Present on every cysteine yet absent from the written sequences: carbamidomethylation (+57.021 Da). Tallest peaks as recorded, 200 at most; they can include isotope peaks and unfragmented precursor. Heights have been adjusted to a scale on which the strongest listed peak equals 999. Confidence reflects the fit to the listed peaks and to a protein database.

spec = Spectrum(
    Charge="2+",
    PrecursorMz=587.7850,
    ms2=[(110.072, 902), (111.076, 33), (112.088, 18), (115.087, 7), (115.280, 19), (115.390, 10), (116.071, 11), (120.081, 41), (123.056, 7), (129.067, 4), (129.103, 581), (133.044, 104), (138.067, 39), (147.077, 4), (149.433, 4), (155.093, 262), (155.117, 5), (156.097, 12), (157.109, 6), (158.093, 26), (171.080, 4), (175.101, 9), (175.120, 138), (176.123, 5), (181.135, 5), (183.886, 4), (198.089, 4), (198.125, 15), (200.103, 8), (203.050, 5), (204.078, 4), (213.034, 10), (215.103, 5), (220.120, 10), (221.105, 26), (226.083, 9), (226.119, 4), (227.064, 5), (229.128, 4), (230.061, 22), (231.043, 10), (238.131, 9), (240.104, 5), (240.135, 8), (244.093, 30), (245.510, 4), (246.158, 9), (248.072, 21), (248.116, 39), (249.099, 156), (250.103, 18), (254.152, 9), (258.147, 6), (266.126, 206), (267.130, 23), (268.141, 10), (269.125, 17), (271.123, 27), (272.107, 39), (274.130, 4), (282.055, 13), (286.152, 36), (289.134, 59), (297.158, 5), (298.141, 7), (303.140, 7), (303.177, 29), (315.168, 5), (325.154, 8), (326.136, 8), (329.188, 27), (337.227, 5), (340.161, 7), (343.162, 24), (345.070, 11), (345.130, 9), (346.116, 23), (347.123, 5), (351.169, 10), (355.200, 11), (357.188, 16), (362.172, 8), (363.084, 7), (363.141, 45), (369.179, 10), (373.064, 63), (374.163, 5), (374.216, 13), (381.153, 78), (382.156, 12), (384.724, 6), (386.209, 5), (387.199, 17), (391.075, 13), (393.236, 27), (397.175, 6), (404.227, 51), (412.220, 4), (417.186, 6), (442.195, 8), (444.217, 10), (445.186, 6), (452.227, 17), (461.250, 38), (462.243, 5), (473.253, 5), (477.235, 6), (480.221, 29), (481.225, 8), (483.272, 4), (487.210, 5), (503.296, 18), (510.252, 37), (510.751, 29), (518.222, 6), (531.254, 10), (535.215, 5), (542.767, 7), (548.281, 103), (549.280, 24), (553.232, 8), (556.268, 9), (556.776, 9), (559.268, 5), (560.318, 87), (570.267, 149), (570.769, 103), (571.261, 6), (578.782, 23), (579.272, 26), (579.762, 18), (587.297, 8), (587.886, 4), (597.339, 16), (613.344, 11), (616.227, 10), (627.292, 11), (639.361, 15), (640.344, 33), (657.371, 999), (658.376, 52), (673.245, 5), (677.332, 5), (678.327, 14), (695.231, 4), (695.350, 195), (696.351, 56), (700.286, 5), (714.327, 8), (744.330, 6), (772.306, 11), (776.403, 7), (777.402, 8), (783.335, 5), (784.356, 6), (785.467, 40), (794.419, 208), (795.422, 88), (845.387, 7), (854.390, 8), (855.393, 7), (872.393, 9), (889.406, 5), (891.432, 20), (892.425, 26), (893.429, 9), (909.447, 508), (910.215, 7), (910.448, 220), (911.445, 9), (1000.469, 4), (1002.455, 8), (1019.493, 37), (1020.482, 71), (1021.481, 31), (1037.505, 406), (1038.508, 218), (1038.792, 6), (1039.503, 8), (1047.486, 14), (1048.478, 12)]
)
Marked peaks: 175.120 y1; 303.177 y2; 374.216 y3; 461.250 y4; 548.281 y5; 695.350 y6; 794.419 y7; 909.447 y8; 1037.505 y9; 266.126 b2; 381.153 b3; 480.221 b4; 627.292 b5; 714.327 b6; 872.393 b8; 157.109 y1-18; 158.093 y1-17; 286.152 y2-17; 357.188 y3-17; 444.217 y4-17; 531.254 y5-17; 678.327 y6-17; 776.403 y7-18; 891.432 y8-18; 892.425 y8-17; 1019.493 y9-18; 1020.482 y9-17; 510.252 y9-18^2; 248.116 b2-18; 249.099 b2-17; 363.141 b3-18; 854.390 b8-18; 238.131 a2; 452.227 a4; 578.782 parent-18^2; 579.272 parent-17^2; 200.103 internal AQ; 215.103 internal DV; 244.093 internal QD; 343.162 internal QDV; 362.172 internal DVF; 110.072 Imm-H; 112.088 Imm-R-17; 120.081 Imm-F; 111.076 Imm-H iso1; 176.123 y1 iso1; 250.103 b2-17 iso1; 267.130 b2 iso1; 382.156 b3 iso1; 481.225 b4 iso1; 510.751 y9-18^2 iso1; 549.280 y5 iso1; 696.351 y6 iso1; 795.422 y7 iso1; 855.393 b8-18 iso1; 893.429 y8-17 iso1; 910.448 y8 iso1; 911.445 y8 iso2; 1021.481 y9-17 iso1; 1038.508 y9 iso1; 1039.503 y9 iso2
Matches:
#1 HQDVFSSAQR, probability 99%
Modifications: none
Molecular formula: C49H75N17O17
Error: +2.4 ppm
Bond coverage: 9 of 9
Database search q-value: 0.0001
Observed mass: 1173.555 Da
Stretches of unproven order: none

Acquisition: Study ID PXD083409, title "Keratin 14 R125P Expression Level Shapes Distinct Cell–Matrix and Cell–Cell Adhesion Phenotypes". Organism(s): Homo sapiens. Experimental condition: material: integrin adhesion complexes from keratinocytes; time: 72 h culture; extract: DTBP-crosslinked integrin adhesion complex isolation, in-gel trypsin digestion. Protein cleavage by trypsin. These spectra were measured on Q Exactive HF.